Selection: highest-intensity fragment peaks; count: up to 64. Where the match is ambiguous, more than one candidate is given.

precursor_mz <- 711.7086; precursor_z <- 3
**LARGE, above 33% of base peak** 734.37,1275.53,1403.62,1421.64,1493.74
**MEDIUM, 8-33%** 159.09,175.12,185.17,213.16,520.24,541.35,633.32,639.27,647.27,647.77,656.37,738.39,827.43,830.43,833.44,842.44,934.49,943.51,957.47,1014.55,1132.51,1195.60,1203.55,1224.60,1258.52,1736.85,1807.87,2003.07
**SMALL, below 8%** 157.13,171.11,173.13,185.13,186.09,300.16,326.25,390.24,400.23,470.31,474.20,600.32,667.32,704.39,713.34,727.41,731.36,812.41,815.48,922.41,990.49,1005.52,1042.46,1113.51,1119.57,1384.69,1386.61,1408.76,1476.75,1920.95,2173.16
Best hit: KASIDESVLANATVTITEDR
Confidence: 0.99
Modified residues: none
Calculated monoisotopic mass: 2132.0961 Da
Mass error: +3.7 ppm
Bonds covered: 11 of 19
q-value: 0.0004
Observed mass: 2132.104 Da
Order not fixed by the main ion series: K1-S7, T17-D19
Explained peaks:
y1 +R	175.12
y4 +TED	520.24
y5 +I	633.32
y6 +T	734.37
y7 +V	833.44
y8 +T	934.49
y9 +A	1005.52
y10 +N	1119.57
b7	731.36
b8 +V	830.43
b9 +L	943.51
b10 +A	1014.55
b12^2 +NA	600.32
b8-H2O	812.41

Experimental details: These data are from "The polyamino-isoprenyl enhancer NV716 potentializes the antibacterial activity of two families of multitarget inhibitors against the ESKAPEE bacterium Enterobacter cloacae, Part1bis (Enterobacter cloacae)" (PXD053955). Species sampled: Enterobacter cloacae. Sample details: strain: ATCC 23355; material: cell lysate; extract: streptavidin enrichment of click-labelled proteins. Proteolysis: trypsin. Measured on Q Exactive Plus. The software merged each recognised isotope cluster into one peak at charge 1.